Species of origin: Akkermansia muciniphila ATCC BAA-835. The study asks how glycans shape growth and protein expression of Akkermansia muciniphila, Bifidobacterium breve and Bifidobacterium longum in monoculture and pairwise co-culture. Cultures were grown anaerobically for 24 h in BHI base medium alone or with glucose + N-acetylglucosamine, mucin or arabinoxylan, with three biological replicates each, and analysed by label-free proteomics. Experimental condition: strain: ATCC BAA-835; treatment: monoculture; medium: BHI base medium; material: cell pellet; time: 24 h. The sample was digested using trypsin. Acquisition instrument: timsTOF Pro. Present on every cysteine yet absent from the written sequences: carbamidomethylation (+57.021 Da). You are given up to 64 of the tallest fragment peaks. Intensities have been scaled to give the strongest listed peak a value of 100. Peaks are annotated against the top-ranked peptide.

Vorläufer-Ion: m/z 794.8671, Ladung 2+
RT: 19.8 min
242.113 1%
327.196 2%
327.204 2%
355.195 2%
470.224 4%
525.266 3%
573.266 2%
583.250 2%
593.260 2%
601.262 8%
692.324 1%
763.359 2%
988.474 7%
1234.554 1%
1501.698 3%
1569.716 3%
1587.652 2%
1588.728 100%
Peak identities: 593.26 y(5), 692.32 y(6), 763.36 y(7), 988.47 y(10), 1234.55 y(12), 1501.70 y(15), 242.11 b(3), 355.20 b(4), 470.22 b(5), 601.26 b(6), 583.25 b(6)-H2O, 327.20 a(4), 573.27 a(6), 1588.73 parent, 525.27 internal-PGAAVE
Rank 1: SPGIDMPGAAVEMEGK - 99%
Mods: none
Intensity explained: 95%
Protein's organism: Akkermansia muciniphila
Measured neutral mass: 1587.720 Da
Residues the ladder does not order: P2-G3, P7-A9, E12-K16